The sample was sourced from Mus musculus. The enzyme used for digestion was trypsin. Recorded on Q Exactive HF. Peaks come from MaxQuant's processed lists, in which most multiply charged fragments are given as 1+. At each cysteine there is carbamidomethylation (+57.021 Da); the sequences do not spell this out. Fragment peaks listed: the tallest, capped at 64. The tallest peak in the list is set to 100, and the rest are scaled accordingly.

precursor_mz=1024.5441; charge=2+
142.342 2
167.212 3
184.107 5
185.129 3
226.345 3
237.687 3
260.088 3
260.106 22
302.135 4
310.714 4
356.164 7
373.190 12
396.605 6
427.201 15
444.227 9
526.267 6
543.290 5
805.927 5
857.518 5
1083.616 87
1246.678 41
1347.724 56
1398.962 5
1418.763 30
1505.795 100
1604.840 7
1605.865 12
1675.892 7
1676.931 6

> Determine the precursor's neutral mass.
The neutral mass is 2047.074 Da, from (m/z − 1.00728) × 2.

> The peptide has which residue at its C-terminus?
That is arginine (R).

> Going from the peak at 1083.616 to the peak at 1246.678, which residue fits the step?
It works out to 163.062, which fits tyrosine (Y) (residue mass 163.063).

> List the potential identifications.
QMLAVSATYPEVLANALTR 99%

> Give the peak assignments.
| m/z | ion |
|---|---|
| 857.518 | y8 |
| 1083.616 | y10 |
| 1246.678 | y11 |
| 1347.724 | y12 |
| 1418.763 | y13 |
| 1505.795 | y14 |
| 1675.892 | y16 |
| 260.106 | b2 |
| 373.190 | b3 |
| 444.227 | b4 |
| 543.290 | b5 |
| 356.164 | b3-NH3 |
| 427.201 | b4-NH3 |
| 526.267 | b5-NH3 |
| 185.129 | int. LA |

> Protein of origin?
Probable ATP-dependent RNA helicase DDX20 (Ddx20, Q9JJY4), residues 239 to 257 (other genes whose proteins hold it: 1).